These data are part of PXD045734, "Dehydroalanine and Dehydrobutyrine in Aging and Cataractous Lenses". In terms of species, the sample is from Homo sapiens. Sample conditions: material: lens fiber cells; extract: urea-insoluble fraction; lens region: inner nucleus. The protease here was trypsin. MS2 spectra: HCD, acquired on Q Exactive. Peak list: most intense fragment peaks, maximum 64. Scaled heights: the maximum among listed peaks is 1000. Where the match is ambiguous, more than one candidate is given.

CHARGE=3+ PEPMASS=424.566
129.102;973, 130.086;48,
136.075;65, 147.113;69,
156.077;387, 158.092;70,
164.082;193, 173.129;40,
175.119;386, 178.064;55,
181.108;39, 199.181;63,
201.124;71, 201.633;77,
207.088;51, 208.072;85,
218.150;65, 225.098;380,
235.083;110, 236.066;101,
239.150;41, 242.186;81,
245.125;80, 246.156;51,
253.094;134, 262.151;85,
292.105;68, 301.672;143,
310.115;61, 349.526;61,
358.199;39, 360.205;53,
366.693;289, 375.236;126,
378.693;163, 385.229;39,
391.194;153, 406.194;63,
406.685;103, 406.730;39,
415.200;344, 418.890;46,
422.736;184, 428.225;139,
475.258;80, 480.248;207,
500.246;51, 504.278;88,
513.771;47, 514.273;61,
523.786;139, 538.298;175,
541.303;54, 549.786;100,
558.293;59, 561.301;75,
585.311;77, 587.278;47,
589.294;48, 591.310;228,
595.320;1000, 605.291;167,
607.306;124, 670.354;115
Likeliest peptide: (cam)-VRDLEAERAR
Estimated probability: 50%
Also possible: VRD(cam)LEAERAR (prob. 20%)
These differ only in where the modification sits.
Fragment assignments, assuming the first:
| m/z | ion |
|---|---|
| 129.10 | a1 |
| 175.12 | y1 |
| 480.25 | y8 2+ |
| 422.74 | y7 2+ |
| 301.67 | y5 2+ |
| 428.23 | b3 |
| 670.35 | b5 |
| 549.79 | y9-NH3 2+ |
| 262.15 | b4-H2O 2+ |
| 201.63 | y3 2+ |
| 585.31 | y5-NH3 |
| 158.09 | y1-NH3 |
| 514.27 | y4-NH3 |
| 558.29 | y9 2+ |
| 541.30 | b4 |
| 246.16 | y2 |
| 513.77 | b8 2+ |
| 418.89 | precursor-NH3 3+ |
| 385.23 | y3-NH3 |